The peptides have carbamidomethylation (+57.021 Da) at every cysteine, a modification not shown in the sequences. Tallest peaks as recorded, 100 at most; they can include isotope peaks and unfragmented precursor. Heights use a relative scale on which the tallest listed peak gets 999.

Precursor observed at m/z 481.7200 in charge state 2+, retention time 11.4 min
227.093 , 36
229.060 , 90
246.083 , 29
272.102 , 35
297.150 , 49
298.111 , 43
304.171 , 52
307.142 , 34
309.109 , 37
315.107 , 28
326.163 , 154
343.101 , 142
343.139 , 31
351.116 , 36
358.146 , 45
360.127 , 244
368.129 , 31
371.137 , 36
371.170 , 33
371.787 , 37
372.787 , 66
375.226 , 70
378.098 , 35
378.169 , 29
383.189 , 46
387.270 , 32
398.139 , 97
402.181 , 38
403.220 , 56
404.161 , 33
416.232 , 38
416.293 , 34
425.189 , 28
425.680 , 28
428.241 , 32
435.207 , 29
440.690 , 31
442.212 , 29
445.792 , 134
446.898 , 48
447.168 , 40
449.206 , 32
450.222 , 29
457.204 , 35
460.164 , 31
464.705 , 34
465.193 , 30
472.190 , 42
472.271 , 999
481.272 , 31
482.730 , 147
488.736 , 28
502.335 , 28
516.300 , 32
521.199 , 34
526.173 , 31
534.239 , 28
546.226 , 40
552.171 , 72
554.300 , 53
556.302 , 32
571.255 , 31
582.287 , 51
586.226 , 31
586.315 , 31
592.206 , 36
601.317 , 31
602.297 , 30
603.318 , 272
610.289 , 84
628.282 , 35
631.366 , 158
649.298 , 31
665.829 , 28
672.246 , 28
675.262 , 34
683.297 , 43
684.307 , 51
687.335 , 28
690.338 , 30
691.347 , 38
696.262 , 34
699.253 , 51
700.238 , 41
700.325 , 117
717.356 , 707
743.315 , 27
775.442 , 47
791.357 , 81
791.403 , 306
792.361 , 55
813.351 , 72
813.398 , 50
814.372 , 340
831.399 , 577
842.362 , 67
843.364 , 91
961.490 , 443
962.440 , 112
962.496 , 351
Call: MNNMPEVK, probability 0.99
Formula: C39H67N11O13S2
Mass error: -11.1 ppm
Matched intensity: 44%
Bond coverage: 5 of 7
Residues whose order the peaks leave open: E6-K8
Fragment assignments:
375.226 → y3
472.271 → y4
603.318 → y5
717.356 → y6
831.399 → y7
360.127 → b3
700.325 → y6-NH3
813.398 → y7-H2O
814.372 → y7-NH3
229.060 → b2-NH3
343.101 → b3-NH3
699.253 → b6-H2O
700.238 → b6-NH3
962.440 → p
343.139 → int(NMP)

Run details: Digest: trypsin.